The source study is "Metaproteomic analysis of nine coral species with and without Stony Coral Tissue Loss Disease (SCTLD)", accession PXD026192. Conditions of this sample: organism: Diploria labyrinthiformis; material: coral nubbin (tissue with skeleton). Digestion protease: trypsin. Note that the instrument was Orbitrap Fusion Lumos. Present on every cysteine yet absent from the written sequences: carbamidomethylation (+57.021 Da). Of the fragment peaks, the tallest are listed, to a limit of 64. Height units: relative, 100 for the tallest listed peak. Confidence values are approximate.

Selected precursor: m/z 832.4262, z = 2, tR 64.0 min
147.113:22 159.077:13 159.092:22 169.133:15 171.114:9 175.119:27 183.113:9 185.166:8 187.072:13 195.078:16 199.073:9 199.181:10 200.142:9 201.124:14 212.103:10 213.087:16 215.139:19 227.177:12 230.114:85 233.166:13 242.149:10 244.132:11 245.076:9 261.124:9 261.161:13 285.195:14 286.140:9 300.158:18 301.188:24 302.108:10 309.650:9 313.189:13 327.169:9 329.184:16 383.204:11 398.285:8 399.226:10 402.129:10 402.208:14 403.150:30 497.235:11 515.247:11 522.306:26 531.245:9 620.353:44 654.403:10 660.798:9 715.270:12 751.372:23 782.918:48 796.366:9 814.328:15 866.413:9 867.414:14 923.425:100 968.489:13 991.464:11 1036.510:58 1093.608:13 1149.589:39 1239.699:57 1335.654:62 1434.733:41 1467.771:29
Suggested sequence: TQVGELIGDNDLFSR
Conf.: 0.99
Modified residues: none; Elemental formula: C71H114N20O26; Monoisotopic mass: 1662.8213 Da; Intensity explained: 54%; Bond coverage: 9 of 14; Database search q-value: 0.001; Order taken from the database: T1-Q2, G4-E5, N10-D11, L12-S14
Ion assignments: [(175.119, "y1 +R"), (522.306, "y4 +LFS"), (751.372, "y6 +ND"), (866.413, "y7 +D"), (923.425, "y8 +G"), (1036.510, "y9 +I"), (1149.589, "y10 +L"), (1335.654, "y12 +GE"), (1434.733, "y13 +V"), (230.114, "b2 +TQ"), (329.184, "b3 +V"), (515.247, "b5 +GE"), (212.103, "b2-H2O"), (213.087, "b2-NH3"), (497.235, "b5-H2O"), (301.188, "a3"), (159.077, "int GE-CO"), (171.114, "int IG"), (187.072, "int GE"), (199.181, "int LI-CO"), (227.177, "int LI"), (233.166, "int LF-CO"), (261.161, "int LF"), (286.140, "int VGE"), (300.158, "int GEL"), (399.226, "int VGEL"), (402.129, "int GDND")]